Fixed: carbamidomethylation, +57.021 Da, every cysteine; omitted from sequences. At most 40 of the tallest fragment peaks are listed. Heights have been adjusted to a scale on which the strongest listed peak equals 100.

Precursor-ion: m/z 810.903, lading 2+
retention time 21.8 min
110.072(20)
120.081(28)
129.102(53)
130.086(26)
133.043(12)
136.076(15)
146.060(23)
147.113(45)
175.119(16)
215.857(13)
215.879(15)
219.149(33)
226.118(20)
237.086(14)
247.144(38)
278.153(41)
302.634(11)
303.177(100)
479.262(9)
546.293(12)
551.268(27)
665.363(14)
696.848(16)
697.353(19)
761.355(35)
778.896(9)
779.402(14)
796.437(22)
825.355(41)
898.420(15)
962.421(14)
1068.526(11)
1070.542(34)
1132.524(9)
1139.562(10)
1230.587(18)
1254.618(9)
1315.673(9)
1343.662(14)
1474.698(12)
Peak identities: 147.113 [y1 +K], 278.153 [y2 +M], 551.268 [y4 +CL], 696.848 [y12^2], 1070.542 [b10], 1230.587 [b11 +C], 1343.662 [b12 +L], 1474.698 [b13 +M], 129.102 [y1-H2O], 130.086 [y1-NH3], 1315.673 [a12], 133.043 [C(cam) immonium], 697.353 [y12^2 iso1]
Top candidate: LDLAGRDLTDCLMK
ID confidence: 90%
Theoretical neutral mass: 1619.8011 Da
Explained intensity: 36%
Cleavages seen: 5 of 13
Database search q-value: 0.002
Residues whose order the peaks leave open: L1-D2, L3-D10

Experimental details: The material is from Brachypodium distachyon. Experimental condition: material: leaf; health: healthy; extract: co-immunoprecipitation eluate, in-gel trypsin digest. Digestion was done with trypsin. The fragmentation method was HCD, and the measurements were made on Q Exactive HF.